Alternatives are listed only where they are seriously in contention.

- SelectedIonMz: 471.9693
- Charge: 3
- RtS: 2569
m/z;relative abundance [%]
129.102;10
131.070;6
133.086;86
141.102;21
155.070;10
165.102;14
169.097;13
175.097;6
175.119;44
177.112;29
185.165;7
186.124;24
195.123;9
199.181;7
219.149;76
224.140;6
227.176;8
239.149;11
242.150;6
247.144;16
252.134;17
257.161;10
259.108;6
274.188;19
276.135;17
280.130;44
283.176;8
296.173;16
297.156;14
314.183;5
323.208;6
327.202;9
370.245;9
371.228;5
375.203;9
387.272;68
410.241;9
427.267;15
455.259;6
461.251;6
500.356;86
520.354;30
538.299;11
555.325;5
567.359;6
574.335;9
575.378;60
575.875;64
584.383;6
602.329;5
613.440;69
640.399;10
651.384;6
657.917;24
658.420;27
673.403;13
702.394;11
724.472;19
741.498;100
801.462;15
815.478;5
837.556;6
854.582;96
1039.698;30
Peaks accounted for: y1 at 175.119 | y2 at 274.188 | y3 at 387.272 | y4 at 500.356 | y5 at 613.440 | y6 at 741.498 | y7 at 854.582 | y8 at 1039.698 | y8 2+ at 520.354 | y9 2+ at 584.383 | y10 2+ at 657.917 | b2 at 247.144 | b3 at 375.203 | b5 at 673.403 | b6 at 801.462 | y2-NH3 at 257.161 | y3-NH3 at 370.245 | y6-NH3 at 724.472 | y7-NH3 at 837.556 | y9-NH3 2+ at 575.875 | a2 at 219.149 | int II-CO at 199.181 | int II at 227.176 | int IQ at 242.150 | int FQ at 276.135 | int QK[+57.0215] at 314.183 | int QK[+57.0215]I at 427.267 | int FQK[+57.0215] at 461.251 | int QK[+57.0215]IQ at 555.325 | int FQK[+57.0215]I at 574.335 | y10 2+ M+1 at 658.420
Call: VFQK[+57.0215]IQIILVR
Certainty: fairly high
Modified residues: carbamidomethylation on K4; Molecular formula: C67H116N18O15; Monoisotopic mass: 1412.8868 Da; Explained intensity: 64%; Backbone bonds with an ion: 10 of 10

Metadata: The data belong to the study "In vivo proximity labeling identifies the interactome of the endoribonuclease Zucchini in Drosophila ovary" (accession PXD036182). Organism of origin: Drosophila melanogaster. Recorded for this sample: material: ovary; genotype: transgenic Zucchini-TurboID; treatment: bait: Zucchini-TurboID; extract: streptavidin-enriched biotinylated peptides. The enzyme used for digestion was trypsin. MS instrument: Orbitrap Eclipse | fragmentation: HCD.